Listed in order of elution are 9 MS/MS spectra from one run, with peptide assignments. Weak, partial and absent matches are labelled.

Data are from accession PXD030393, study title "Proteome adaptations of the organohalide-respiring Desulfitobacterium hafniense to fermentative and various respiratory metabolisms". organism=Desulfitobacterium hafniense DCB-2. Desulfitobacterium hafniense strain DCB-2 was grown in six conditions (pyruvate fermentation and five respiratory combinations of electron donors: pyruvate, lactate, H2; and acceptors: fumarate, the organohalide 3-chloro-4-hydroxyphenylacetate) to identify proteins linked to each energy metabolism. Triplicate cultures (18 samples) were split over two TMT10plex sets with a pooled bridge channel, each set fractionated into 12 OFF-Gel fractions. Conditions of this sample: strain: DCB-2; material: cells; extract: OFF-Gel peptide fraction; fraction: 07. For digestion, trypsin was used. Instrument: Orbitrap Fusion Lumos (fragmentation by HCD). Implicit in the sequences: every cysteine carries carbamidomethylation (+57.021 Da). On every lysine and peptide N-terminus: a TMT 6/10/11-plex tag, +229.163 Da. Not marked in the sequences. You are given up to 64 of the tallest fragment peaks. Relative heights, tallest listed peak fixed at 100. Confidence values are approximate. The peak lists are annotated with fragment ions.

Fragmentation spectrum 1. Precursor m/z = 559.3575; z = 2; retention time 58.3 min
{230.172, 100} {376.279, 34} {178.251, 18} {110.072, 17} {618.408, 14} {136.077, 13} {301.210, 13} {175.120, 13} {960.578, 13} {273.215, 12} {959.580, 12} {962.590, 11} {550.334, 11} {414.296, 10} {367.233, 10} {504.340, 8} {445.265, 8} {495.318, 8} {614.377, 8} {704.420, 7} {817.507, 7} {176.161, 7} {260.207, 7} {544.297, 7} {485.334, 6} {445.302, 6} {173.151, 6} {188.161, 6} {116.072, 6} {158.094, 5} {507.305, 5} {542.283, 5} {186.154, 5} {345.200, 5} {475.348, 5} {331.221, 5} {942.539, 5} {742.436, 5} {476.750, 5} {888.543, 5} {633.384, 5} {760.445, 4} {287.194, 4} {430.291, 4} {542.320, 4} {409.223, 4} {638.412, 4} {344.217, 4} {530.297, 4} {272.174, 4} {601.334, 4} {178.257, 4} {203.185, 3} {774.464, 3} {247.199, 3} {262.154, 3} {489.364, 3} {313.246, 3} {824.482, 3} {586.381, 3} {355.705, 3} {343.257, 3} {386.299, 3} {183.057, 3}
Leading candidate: unidentified

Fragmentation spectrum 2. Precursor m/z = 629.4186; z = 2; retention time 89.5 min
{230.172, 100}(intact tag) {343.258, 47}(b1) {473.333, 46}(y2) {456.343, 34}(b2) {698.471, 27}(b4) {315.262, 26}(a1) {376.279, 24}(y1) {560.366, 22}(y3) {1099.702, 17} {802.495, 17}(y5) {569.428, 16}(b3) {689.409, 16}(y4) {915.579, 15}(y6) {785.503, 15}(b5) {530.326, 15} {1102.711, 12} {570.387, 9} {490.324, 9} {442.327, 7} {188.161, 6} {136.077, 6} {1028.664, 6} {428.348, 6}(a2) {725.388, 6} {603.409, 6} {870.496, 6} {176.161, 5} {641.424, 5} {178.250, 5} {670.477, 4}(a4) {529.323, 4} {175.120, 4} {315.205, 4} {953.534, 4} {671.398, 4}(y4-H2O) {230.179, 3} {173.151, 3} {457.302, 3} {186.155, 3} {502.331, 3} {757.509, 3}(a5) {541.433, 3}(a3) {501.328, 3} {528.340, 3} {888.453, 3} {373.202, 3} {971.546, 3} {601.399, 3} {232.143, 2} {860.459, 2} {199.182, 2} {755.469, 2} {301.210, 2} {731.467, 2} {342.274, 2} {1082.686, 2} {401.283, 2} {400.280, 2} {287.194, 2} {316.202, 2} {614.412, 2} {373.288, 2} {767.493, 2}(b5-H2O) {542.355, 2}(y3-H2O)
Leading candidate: LLLESPK
Assignment confidence: 0.95

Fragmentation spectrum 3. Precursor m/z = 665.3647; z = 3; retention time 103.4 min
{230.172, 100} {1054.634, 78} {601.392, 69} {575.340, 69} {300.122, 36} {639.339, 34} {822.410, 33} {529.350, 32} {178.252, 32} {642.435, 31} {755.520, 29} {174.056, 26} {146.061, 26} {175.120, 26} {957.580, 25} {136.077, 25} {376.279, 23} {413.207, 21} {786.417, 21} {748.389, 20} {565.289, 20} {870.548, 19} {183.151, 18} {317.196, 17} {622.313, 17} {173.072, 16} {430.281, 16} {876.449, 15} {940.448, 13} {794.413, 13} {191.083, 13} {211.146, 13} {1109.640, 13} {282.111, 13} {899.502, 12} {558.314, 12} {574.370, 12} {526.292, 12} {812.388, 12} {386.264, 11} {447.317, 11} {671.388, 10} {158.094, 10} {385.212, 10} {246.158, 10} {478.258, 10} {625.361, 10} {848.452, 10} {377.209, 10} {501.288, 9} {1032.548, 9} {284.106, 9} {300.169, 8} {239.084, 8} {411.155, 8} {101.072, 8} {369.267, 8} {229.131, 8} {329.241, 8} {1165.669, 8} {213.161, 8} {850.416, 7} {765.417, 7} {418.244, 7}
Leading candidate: not identified

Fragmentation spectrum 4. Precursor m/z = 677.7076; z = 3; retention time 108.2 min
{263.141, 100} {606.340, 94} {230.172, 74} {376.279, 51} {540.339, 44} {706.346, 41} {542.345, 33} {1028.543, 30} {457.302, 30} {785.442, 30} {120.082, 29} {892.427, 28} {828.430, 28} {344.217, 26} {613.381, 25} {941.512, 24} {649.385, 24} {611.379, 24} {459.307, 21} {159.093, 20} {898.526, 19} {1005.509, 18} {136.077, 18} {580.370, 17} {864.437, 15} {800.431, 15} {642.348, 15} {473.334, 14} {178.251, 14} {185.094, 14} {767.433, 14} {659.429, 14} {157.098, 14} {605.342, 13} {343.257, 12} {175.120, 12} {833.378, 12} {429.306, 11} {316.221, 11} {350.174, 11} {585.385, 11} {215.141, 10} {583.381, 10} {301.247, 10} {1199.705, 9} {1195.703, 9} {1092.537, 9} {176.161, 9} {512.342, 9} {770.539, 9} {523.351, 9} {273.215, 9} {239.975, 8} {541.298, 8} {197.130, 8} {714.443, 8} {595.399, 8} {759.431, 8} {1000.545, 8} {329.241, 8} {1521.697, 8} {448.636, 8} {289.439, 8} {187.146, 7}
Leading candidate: none found

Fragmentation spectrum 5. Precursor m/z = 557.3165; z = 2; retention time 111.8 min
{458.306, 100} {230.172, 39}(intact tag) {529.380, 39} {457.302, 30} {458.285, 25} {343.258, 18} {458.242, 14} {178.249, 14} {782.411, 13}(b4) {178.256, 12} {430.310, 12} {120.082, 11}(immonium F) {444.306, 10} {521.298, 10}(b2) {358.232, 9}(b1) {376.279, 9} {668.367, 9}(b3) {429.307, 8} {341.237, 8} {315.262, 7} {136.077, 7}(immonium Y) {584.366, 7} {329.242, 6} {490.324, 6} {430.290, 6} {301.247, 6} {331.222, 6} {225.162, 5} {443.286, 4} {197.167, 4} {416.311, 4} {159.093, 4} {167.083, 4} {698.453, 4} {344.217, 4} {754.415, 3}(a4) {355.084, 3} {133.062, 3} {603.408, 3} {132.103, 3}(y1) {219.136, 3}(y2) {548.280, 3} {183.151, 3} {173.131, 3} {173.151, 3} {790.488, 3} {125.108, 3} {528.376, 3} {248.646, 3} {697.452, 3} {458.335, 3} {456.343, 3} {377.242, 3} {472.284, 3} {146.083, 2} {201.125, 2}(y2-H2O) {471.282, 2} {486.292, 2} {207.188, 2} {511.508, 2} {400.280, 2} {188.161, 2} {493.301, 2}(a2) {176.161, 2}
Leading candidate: QYFNISL
Assignment confidence: 0.70

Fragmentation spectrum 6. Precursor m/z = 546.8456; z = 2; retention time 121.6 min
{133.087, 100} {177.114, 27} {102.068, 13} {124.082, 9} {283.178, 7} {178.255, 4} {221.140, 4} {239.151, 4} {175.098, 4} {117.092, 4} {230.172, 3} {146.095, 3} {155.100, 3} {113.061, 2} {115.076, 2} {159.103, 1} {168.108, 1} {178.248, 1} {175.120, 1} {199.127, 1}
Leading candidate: unassigned

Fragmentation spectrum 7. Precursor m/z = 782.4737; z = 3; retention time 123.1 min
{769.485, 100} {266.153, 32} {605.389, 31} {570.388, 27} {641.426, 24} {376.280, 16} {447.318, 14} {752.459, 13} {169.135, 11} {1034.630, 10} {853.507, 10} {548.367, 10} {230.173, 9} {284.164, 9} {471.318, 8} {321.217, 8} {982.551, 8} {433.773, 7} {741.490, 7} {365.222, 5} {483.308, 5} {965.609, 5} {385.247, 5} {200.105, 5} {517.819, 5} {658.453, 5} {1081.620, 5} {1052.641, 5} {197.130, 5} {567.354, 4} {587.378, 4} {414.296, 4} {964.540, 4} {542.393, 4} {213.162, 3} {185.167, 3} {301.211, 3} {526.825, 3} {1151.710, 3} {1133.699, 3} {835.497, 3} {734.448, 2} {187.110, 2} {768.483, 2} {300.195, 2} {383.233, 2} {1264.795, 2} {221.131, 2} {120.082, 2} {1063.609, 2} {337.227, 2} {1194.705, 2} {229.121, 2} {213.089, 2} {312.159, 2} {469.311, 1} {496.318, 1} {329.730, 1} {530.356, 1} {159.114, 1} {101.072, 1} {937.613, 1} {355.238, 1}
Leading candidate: none found

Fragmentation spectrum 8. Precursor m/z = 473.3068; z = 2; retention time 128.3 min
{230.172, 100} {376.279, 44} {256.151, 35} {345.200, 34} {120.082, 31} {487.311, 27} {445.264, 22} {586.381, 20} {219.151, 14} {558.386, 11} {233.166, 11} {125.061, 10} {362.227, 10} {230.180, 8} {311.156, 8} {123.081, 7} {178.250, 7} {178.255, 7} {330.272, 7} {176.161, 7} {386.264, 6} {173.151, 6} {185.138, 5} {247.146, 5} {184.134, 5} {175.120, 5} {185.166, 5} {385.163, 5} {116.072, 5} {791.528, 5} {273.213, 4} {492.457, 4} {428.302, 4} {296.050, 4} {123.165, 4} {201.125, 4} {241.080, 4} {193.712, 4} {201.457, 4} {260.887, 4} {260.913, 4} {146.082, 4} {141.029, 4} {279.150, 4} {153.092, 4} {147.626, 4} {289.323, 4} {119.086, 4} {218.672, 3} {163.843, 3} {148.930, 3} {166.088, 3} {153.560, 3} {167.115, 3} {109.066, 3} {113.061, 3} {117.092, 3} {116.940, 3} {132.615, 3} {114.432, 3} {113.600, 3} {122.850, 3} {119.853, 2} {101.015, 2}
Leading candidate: not identified

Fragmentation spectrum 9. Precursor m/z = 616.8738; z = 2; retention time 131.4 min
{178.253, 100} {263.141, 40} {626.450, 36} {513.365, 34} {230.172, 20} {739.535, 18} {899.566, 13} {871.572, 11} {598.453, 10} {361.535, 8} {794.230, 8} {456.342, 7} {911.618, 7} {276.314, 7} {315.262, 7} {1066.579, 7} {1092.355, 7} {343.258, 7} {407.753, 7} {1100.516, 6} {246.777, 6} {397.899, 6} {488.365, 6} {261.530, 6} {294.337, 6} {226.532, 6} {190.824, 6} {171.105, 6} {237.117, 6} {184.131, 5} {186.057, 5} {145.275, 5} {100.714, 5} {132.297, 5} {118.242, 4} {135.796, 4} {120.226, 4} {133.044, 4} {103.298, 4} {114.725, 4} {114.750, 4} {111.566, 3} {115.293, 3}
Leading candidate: no confident match